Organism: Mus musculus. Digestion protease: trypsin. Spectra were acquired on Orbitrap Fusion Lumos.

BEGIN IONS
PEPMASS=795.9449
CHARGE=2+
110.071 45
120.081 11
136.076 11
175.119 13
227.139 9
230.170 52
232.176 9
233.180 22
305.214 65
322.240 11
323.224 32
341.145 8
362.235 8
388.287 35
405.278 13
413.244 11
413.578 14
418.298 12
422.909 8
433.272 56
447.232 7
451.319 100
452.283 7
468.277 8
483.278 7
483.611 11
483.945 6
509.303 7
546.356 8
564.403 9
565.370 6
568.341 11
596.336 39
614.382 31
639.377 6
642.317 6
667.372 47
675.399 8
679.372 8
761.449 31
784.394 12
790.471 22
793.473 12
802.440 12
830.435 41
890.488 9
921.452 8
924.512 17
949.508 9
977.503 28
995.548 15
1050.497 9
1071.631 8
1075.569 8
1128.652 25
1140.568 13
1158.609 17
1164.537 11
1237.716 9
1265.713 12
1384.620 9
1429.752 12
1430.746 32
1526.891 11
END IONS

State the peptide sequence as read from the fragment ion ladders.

The 2+ precursor ion, m/z 795.9449, has neutral mass 1589.875 Da.

y ladder as read from the C-terminus, with water plus a proton (19.018) as the base:
y1 451.319: +432.301 = K(+304.21)
y2 614.382: +163.063 = Y
y3 761.449: +147.067 = F
y4 924.512: +163.063 = Y
y5 995.548: +71.036 = A
y6 1158.609: +163.061 = Y
From: last y ion; to: whole peptide (MH+); difference: 432.27 = Q with the terminal +304.21

Starting from a proton (1.007), the b series reads from the N-terminus:
b1 433.272: +432.265 = Q with the terminal +304.21
b2 596.336: +163.064 = Y
b3 667.372: +71.036 = A
b4 830.435: +163.063 = Y
b5 977.503: +147.068 = F
b6 1140.568: +163.065 = Y
Taking water and the last b ion from MH+ leaves 432.30 = K(+304.21)

The peptide that matches is [+304.2071]-QYAYFYK[+304.2071], with a calculated mass of 1589.874 Da.

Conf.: 99%
Assigned peaks: F immonium = 120.081 | Y immonium = 136.076 | intact tag = 305.214 | a1 = 405.278 | b1 = 433.272 | y1 = 451.319 | a2 = 568.341 | b2 = 596.336 | y2 = 614.382 | a3 = 639.377 | b3 = 667.372 | y3 = 761.449 | a4 = 802.440 | b4 = 830.435 | y4 = 924.512 | a5 = 949.508 | b5 = 977.503 | y5 = 995.548 | b6 = 1140.568 | y6 = 1158.609